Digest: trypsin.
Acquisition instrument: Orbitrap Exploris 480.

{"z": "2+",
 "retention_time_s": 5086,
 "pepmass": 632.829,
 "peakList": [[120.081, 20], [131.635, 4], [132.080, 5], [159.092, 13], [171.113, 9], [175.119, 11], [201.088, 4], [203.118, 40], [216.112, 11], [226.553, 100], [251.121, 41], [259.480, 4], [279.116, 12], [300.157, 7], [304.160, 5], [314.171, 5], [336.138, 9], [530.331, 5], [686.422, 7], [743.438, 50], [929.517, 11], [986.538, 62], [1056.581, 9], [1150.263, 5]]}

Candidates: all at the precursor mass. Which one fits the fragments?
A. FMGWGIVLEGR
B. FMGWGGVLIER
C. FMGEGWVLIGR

B, which is FMGWGGVLIER.

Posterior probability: 99%
Ions assigned: {"120.08": "F immonium", "159.09": "W immonium", "175.12": "y1", "251.12": "a2", "279.12": "b2", "304.16": "y2", "336.14": "b3", "530.33": "y4", "686.42": "y6", "743.44": "y7", "929.52": "y8", "986.54": "y9"}